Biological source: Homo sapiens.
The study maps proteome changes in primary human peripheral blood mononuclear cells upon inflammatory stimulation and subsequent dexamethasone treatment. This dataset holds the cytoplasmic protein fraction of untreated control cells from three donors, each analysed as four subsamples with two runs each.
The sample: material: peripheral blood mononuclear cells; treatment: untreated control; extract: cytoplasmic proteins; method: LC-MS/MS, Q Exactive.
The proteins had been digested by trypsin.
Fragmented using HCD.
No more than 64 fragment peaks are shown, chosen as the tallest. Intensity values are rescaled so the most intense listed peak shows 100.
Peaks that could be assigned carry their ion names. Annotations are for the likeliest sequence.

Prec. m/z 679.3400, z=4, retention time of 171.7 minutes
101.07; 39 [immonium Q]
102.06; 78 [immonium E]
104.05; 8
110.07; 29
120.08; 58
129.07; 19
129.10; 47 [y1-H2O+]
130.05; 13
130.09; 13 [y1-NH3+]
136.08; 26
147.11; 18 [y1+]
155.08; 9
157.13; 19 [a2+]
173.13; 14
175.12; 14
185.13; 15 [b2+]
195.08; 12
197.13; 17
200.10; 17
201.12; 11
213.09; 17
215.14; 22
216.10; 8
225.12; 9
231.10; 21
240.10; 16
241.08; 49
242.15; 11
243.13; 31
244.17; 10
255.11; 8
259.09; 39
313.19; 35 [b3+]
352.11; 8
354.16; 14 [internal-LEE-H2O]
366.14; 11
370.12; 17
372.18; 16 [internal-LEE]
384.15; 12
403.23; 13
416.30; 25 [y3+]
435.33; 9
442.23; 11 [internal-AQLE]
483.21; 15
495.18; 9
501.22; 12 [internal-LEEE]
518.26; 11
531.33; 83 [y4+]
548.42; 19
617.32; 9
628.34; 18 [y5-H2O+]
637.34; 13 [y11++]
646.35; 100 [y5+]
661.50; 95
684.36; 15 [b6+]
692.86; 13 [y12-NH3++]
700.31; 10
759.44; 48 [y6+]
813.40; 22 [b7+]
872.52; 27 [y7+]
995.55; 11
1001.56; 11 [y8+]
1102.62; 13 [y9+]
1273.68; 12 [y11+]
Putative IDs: {"IAQLEEELEEEQGNTELIN[+0.9840]DRLK": "firm"}
Molecular formula: C114H188N30O46; Calculated monoisotopic mass: 2713.3294 Da; Error: +0.6 ppm; Share of listed intensity explained: 49%; Bond coverage: 13 of 22; Taxon: Homo sapiens; Measured neutral mass: 2713.331 Da; Order not shown by the fragments: I1-A2, L4-E6, L8-Q12, G13-N14, R21-L22